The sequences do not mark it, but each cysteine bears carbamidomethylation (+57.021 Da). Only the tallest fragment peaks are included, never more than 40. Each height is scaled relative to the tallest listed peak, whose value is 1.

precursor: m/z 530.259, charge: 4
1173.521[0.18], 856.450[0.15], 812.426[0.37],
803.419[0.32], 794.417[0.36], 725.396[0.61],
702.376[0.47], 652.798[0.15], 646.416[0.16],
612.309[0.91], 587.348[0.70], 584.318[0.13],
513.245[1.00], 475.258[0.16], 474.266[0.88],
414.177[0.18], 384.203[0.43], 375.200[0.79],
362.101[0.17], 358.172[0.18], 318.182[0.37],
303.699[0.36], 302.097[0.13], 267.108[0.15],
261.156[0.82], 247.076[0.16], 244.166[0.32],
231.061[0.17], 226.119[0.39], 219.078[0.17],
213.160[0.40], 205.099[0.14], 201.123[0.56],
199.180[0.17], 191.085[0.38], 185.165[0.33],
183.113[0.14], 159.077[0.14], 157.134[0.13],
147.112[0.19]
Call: VFHEVLSMDDAATDLVNNK
Estimated probability: 99%
Runners-up: none close
Source protein: Formate acetyltransferase (pfl, Q59934); Protein's organism: Streptococcus mutans; Measured neutral mass: 2117.007 Da; Order taken from the database: V1-H3, M8-D10
Labelled peaks:
ion	m/z
y1	147.11
internal LS-18	183.11
internal VL-28	185.17
internal SM-28	191.09
internal LS	201.12
internal VL	213.16
internal SM	219.08
internal DD	231.06
internal MD	247.08
y2	261.16
internal HE	267.11
internal DDA	302.10
y3-17	358.17
internal MDD	362.10
y3	375.20
b3	384.20
internal FHE	414.18
y4	474.27
b4	513.25
a5	584.32
y5	587.35
b5	612.31
y6	702.38
b6	725.40
b7-18	794.42
y7	803.42
b7	812.43
y8-18	856.45
b10	1173.52

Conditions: The sample was prepared from Streptococcus mutans serotype C. Sample details: material: cytoplasmic membrane; medium: Terleckyj defined medium; genotype: srtA deletion. Proteins were proteolysed with trypsin. The mass spectrometer was Q Exactive HF.